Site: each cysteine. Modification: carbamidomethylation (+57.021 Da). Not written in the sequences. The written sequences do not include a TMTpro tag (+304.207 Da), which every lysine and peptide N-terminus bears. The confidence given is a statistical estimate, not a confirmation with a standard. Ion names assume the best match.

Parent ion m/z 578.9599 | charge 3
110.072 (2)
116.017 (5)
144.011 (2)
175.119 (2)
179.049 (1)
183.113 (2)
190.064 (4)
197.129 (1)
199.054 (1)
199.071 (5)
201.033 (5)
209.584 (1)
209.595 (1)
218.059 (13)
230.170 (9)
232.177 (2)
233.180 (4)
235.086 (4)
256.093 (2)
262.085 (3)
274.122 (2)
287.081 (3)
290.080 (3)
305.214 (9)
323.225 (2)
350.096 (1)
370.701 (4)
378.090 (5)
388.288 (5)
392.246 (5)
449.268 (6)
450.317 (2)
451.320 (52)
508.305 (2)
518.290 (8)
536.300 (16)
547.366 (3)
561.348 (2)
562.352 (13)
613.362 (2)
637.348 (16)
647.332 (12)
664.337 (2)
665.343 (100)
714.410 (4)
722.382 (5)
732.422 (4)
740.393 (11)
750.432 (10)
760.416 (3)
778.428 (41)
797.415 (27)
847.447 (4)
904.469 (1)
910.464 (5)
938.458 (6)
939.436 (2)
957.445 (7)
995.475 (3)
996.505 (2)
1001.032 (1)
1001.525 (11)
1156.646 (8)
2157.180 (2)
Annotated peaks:
- 451.32: y(1) +K
- 740.39: y(3) +CE
- 370.70: y(3)^2
- 797.42: y(4) +G
- 957.45: y(5) +C
- 392.25: b(1) +S
- 449.27: b(2) +G
- 536.30: b(3) +S
- 665.34: b(4) +E
- 778.43: b(5) +L
- 938.46: b(6) +C
- 995.48: b(7) +G
- 562.35: y(2)-H2O
- 722.38: y(3)-H2O
- 939.44: y(5)-H2O
- 518.29: b(3)-H2O
- 647.33: b(4)-H2O
- 760.42: b(5)-H2O
- 508.31: a(3)
- 637.35: a(4)
- 750.43: a(5)
- 910.46: a(6)
- 190.06: internal CG-CO
- 218.06: internal CG
- 262.09: internal CE-CO
- 274.12: internal LC
- 290.08: internal CE
- 378.09: internal CGC
- 305.21: intact tag
First choice: SGSELCGCEK
Est. probability: 99%
Molecular formula: C58[13C]14H121N15[15N]4O25S2; Error: +0.3 ppm; Share of listed intensity explained: 78%; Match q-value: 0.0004; Protein match: Voltage-dependent calcium channel subunit alpha-2/delta-1 (CACNA2D1, A0A9F2WE81); Position in protein: 745-754; Protein's organism: Python bivittatus; Observed mass: 1733.858 Da; Residues whose order the peaks leave open: C8-E9

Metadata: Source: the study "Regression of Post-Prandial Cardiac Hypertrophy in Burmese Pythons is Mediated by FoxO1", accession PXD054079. Sample from Python bivittatus. Sample details: material: heart ventricle tissue; mixed: pooled feeding timepoints (TMT multiplex). Proteolytic enzyme: trypsin. The instrument in this experiment was Q Exactive HF-X. Fragment m/z values are singly charged equivalents where a charge could be assigned, and as recorded otherwise.